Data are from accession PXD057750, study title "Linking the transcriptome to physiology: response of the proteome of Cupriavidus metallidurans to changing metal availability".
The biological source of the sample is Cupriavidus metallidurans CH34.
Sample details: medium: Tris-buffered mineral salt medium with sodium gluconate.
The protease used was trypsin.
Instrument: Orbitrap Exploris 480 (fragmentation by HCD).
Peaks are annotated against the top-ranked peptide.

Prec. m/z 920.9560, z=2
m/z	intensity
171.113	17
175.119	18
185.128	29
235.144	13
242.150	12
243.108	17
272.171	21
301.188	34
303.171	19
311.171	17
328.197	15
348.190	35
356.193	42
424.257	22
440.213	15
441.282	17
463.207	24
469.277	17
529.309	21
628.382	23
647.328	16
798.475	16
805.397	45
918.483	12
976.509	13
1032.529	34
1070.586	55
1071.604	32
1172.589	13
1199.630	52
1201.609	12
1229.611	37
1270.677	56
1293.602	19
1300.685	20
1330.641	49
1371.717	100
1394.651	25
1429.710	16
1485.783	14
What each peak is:
  175.119 y1
  185.128 b2
  348.190 b3
  463.207 y3
  647.328 y5
  805.397 y7
  918.483 y8
  1032.529 y10
  1172.589 y12-64
  1229.611 y13-64
  1293.602 y13
  1394.651 y14
Candidate: IAYVTGGM[+15.9949]GGIGTAIC[+57.0215]QR, probability 0.99
Molecular formula: C77H129N23O25S2 | Calculated monoisotopic mass: 1839.8971 Da | Explained intensity: 29% | Bonds covered: 10 of 17 | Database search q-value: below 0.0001 | Source protein: Acetoacetyl-CoA reductase (phaB, Q1LNN5) | Residues: 5-22 | Taxon: Cupriavidus metallidurans | Neutral mass: 1839.897 Da | Order not shown by the fragments: I1-A2, G6-M8, G12-T13, A14-I15, C16-Q17
Probable co-eluting peptide: LGANITAEGNTAVVTGVPR (2+), giving b2 171.113, b3 242.150, y2 272.171, b4 356.193, b5 469.277, y5 529.309, y12 1199.630, y13 1270.677, y14 1371.717